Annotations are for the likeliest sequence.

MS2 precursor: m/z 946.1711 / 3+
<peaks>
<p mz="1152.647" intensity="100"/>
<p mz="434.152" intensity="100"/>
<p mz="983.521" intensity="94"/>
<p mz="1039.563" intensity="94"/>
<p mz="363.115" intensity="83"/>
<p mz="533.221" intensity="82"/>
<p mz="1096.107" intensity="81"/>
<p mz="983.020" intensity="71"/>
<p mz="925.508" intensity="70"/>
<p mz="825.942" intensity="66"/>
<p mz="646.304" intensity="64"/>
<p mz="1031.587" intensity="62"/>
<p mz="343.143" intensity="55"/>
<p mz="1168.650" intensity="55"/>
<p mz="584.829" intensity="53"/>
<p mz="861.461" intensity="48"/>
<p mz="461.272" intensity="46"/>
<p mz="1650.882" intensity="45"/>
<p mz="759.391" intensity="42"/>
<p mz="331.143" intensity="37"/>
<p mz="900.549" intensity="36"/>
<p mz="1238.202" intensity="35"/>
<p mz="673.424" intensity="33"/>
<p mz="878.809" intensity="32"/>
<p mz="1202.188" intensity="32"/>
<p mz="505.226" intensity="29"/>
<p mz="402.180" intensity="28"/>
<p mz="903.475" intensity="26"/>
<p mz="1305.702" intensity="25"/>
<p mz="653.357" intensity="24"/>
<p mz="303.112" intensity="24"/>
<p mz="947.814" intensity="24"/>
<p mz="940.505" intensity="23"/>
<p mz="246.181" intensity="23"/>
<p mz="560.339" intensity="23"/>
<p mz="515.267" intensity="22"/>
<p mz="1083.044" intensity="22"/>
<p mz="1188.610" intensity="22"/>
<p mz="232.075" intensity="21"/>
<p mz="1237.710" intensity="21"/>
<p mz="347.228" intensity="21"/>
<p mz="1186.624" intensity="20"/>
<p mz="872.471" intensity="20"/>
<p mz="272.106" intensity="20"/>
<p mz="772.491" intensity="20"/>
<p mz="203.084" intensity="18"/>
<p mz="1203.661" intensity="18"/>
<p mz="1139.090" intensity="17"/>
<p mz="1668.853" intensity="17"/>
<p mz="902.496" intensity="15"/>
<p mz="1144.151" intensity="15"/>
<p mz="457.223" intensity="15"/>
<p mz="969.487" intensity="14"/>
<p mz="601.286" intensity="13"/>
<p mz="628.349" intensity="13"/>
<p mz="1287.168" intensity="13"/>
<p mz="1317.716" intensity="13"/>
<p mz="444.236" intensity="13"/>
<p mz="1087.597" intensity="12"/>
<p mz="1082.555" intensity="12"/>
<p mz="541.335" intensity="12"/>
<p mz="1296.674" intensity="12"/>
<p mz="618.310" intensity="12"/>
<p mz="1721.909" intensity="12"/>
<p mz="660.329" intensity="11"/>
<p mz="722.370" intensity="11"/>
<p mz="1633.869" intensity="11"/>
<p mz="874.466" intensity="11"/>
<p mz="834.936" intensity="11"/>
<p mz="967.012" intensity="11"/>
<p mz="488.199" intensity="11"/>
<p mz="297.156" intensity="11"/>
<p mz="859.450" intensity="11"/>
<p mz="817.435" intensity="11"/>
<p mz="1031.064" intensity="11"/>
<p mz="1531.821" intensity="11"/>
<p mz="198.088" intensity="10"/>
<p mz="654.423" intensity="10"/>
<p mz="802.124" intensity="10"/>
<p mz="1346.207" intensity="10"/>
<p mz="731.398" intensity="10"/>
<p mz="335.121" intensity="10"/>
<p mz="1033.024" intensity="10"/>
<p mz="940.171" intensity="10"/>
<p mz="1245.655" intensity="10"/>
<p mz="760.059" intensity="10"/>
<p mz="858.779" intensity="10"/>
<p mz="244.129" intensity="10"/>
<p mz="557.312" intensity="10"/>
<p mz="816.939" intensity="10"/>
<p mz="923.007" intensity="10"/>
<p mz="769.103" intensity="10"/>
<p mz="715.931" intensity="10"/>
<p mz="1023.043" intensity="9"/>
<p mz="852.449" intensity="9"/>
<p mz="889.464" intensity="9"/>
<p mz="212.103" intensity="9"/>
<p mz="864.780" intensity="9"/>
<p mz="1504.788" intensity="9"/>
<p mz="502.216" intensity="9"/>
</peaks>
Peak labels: 246.181 [y2], 347.228 [y3], 461.272 [y4], 560.339 [y5], 673.424 [y6], 772.491 [y7], 900.549 [y8], 1031.587 [y9], 1168.650 [y10], 584.829 [y10++], 1305.702 [y11], 653.357 [y11++], 1650.882 [y14], 825.942 [y14++], 1721.909 [y15], 861.461 [y15++], 925.508 [y16++], 983.020 [y17++], 1039.563 [y18++], 1096.107 [y19++], 1152.647 [y20++], 1202.188 [y21++], 1237.710 [y22++], 1317.716 [y23++], 878.809 [y23+++], 902.496 [y24+++], 203.084 [b2], 363.115 [b3], 434.152 [b4], 533.221 [b5], 646.304 [b6], 759.391 [b7], 872.471 [b8], 1186.624 [b11], 1668.853 [b15], 834.936 [b15++], 1082.555 [b19++], 1139.090 [b20++], 816.939 [y14-H2O++], 817.435 [y14-NH3++], 852.449 [y15-H2O++], 1087.597 [y19-NH3++], 969.487 [b9-H2O], 1287.168 [b23-H2O++], 335.121 [a3], 505.226 [a5], 618.310 [a6], 731.398 [a7], 940.171 [parent-H2O+++], 940.505 [parent-NH3+++], 232.075 [internal AC(cam)], 244.129 [internal DK], 303.112 [internal AC(cam)A], 331.143 [internal C(cam)AV], 402.180 [internal AC(cam)AV], 983.521 [y17++ isotope], 1238.202 [y22++ isotope]
Sequence: MAC(cam)AVLLLDKAPTFHHMQVLVNTVK
Conf.: confident
Mods: carbamidomethylation on C3 | Elemental formula: C127H210N34O33S3 | Calculated monoisotopic mass: 2835.4962 Da | Precursor error: -1.7 ppm | Bond coverage: 21 of 24 | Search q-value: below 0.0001 | Protein match: Vitellogenin (NEMVEDRAFT_v1g205229, A7S177) | Protein positions: 632-656 | Precursor neutral mass: 2835.491 Da | Order not fixed by the main ion series: P12-F14, V24-K25

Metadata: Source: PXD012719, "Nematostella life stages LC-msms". The sample was taken from Nematostella vectensis. The digesting enzyme was trypsin. Instrument: Q Exactive, HCD.